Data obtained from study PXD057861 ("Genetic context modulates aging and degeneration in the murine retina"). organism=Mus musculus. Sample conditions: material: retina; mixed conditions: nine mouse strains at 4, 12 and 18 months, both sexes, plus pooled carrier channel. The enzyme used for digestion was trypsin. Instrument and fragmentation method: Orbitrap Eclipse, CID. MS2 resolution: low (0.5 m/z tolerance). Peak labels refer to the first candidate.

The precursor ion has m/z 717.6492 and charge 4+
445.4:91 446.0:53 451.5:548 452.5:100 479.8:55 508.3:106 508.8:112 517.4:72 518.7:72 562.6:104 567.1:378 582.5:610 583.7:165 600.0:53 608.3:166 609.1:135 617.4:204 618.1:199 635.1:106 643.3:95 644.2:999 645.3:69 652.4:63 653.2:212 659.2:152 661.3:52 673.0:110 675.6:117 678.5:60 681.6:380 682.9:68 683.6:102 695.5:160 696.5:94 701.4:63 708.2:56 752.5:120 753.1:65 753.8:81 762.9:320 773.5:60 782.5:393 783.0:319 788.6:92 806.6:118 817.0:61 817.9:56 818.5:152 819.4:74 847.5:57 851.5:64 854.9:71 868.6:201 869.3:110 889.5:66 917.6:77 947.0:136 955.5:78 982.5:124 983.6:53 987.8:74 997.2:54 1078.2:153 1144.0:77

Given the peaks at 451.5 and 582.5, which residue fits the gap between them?
For a gap of 131.0, the match is methionine (M), with residue mass 131.0.

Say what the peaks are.
* 451.5 = y1
* 452.5 = y1+i
* 562.6 = b3
* 567.1 = b9²⁺
* 582.5 = y2
* 583.7 = y2+i
* 644.2 = b11-H2O²⁺
* 653.2 = b11²⁺
* 675.6 = b4
* 678.5 = y3-NH3
* 681.6 = b12²⁺
* 695.5 = y3
* 696.5 = y3+i
* 752.5 = b14²⁺
* 782.5 = y11²⁺
* 788.6 = b5
* 817.0 = b15²⁺
* 868.6 = y13²⁺
* 889.5 = b6
* 1078.2 = b19-H2O²⁺

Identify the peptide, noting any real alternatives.
(tmtpro)-SVAILTSGVTAGAAEEFTYIMK(tmtpro)
Est. probability: 99%

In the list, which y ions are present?
y1, y2, y3, y11 and y13.

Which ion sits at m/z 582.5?
The peak at m/z 582.5 is the ion y2, which here means the last 2 residues (MK), charge 1+.

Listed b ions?
b3, b4, b5, b6, b9, b11, b12, b14 and b15.

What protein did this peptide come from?
Retinol-binding protein 3 (Rbp3, P49194), residues 1136 to 1157.